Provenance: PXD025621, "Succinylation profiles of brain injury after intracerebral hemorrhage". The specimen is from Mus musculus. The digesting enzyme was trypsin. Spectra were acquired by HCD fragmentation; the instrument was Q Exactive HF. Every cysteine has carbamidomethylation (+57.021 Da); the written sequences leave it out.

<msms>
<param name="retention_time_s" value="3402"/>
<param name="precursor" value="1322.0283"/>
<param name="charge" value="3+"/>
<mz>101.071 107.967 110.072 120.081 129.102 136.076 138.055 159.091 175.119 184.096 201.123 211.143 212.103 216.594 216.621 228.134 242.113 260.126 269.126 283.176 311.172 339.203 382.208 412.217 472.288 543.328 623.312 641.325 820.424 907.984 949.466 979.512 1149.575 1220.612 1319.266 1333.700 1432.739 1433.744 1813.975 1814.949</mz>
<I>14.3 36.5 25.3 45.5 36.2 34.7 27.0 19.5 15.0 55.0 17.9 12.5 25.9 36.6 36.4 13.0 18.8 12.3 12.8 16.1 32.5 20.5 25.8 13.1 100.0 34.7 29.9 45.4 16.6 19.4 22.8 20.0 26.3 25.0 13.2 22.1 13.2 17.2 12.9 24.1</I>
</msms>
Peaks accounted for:
mz,ion
175.119,y1 +R
472.288,y4 +PLS
543.328,y5 +A
820.424,y7 +NY
949.466,y8 +E
1149.575,y10 +SL
1220.612,y11 +A
1333.700,y12 +I
1813.975,y17
260.126,b3 +TSA
641.325,b8
979.512,b11 +PLQ
1432.739,b15
228.134,y4-NH3++
242.113,b3-H2O
623.312,b8-H2O
201.123,int(SL)
211.143,int(PL)
212.103,int(PN)
269.126,int(PNG)
311.172,int(PGGV)
339.203,int(PLQ)
382.208,int(LPNG)
101.071,immonium Q
120.081,immonium F
136.076,immonium Y
1433.744,b15 M+1
Best candidate: TSAAPGGVPLQPQDLEFTK(succ)LPNGLVIASLENYAPLSR
How sure: 90%
Also possible: none in contention
PTMs: succinylation on K19 | Formula: C178H283N45O57 | Precursor mass error: +0.0 ppm | Intensity explained: 66% | Bond coverage: 13 of 36 | From protein: Cytochrome b-c1 complex subunit 2, mitochondrial (Uqcrc2, Q9DB77) | Residues: 24-60 | Order not shown by the fragments: T1-A3, A4-V8, P9-Q11, P12-L15, E16-L20, P21-V25, S28-L29, N31-Y32, P34-S36